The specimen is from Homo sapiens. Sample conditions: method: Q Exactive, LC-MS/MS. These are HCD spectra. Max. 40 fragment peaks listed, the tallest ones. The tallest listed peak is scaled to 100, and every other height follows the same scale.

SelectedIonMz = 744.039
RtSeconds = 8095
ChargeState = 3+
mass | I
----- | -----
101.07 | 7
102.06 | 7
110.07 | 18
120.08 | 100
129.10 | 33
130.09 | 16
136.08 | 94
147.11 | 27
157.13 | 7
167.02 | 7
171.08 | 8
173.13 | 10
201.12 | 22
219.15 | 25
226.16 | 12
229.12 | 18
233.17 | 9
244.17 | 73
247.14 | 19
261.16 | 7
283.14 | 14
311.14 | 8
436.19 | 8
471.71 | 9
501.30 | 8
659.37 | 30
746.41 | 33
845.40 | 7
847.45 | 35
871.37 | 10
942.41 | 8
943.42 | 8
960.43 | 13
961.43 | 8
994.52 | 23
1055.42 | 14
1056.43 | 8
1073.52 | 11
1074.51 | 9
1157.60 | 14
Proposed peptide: VETGSQEASAIYFTSGTSGLPK, 0.90
Share of listed intensity explained: 78%
Observed mass: 2229.095 Da
Peaks accounted for:
Imm-Q	101.07
Imm-E	102.06
Imm-F	120.08
y1-H2O	129.10
y1-NH3	130.09
Imm-Y	136.08
y1	147.11
a2	201.12
y2-H2O	226.16
b2	229.12
y2	244.17
int. YF-CO	283.14
int. YF	311.14
y5	501.30
y7	659.37
y8	746.41
y9	847.45
b9-H2O	871.37
b10-H2O	942.41
b10-H2O isotope	943.42
b10	960.43
y10	994.52
b11	1073.52
y11	1157.60